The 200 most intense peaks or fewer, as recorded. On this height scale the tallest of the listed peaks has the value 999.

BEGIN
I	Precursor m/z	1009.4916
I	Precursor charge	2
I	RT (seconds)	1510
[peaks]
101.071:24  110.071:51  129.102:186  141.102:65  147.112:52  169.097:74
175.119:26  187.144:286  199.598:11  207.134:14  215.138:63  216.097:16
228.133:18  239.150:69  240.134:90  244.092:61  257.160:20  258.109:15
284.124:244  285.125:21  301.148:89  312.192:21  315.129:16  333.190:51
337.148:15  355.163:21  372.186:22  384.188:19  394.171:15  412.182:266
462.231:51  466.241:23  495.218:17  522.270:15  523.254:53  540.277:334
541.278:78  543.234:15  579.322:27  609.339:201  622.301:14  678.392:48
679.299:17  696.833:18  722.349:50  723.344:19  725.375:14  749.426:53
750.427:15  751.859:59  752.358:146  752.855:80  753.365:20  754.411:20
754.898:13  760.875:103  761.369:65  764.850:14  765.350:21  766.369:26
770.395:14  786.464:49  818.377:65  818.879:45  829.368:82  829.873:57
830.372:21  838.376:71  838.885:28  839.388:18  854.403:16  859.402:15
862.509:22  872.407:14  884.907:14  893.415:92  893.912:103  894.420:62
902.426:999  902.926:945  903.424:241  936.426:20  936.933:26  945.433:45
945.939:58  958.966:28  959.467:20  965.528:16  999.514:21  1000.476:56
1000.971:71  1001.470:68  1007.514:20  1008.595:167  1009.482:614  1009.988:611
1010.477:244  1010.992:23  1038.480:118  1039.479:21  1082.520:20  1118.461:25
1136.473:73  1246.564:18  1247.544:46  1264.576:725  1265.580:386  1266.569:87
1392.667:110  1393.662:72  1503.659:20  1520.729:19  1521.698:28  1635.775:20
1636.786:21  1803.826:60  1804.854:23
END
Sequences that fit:
* TLPADQKPEC[Carbamidomethyl]RPYWEK, probability 0.99
PTMs: carbamidomethylation on C10 | Elemental formula: C90H136N24O27S | Matched intensity: 65% | Backbone bonds with an ion: 11 of 15 | Source protein: Alpha-ketoglutarate-dependent dioxygenase FTO (FTO, Q9C0B1) | Location: 463-478 | Species: Homo sapiens
Marked peaks: [(902.426, "y14++"), (902.926, "y14++ iso1"), (1264.576, "y9"), (1265.580, "y9 iso1"), (540.277, "internal PADQK"), (187.144, "a2"), (412.182, "internal PADQ"), (284.124, "internal PAD"), (903.424, "y14++ iso2"), (129.102, "y1-H2O"), (752.358, "y11-NH3++"), (1038.480, "y7"), (1392.667, "y10"), (760.875, "y11++"), (893.912, "y14-H2O++ iso1"), (893.415, "y14-H2O++"), (752.855, "y11-NH3++ iso1"), (541.278, "internal PADQK iso1"), (169.097, "internal PA"), (1393.662, "y10 iso1"), (1000.971, "parent-H2O++ iso1"), (1001.470, "parent-H2O++ iso2"), (818.377, "y12++"), (141.102, "internal PA-CO"), (215.138, "b2"), (894.420, "y14-H2O++ iso2"), (244.092, "internal DQ"), (1803.826, "y14"), (751.859, "y11-H2O++"), (1000.476, "parent-H2O++"), (147.112, "y1"), (462.231, "y3"), (722.349, "y5"), (1247.544, "y9-NH3"), (818.879, "y12++ iso1"), (958.966, "y15++"), (936.933, "b15++ iso1"), (101.071, "immonium Q"), (372.186, "internal DQK"), (1636.786, "y12 iso1"), (285.125, "internal PAD iso1"), (312.192, "b3"), (1039.479, "y7 iso1"), (959.467, "y15++ iso1"), (754.411, "b7"), (936.426, "b15++"), (257.160, "internal QK"), (1635.775, "y12"), (1520.729, "y11"), (696.833, "y10++"), (1246.564, "y9-H2O"), (216.097, "internal DQ-CO"), (315.129, "internal ADQ"), (543.234, "internal PEC[Carbamidomethyl]R")]

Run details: The biological material was derived from Homo sapiens. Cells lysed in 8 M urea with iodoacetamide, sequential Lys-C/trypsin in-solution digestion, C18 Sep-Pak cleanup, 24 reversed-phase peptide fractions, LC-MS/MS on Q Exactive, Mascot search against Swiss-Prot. The sample: run type: fraction series; strain: MHCC97H; material: cells; health: hepatocellular carcinoma; method: Q Exactive, data-dependent LC-MS/MS. Fragmentation: HCD.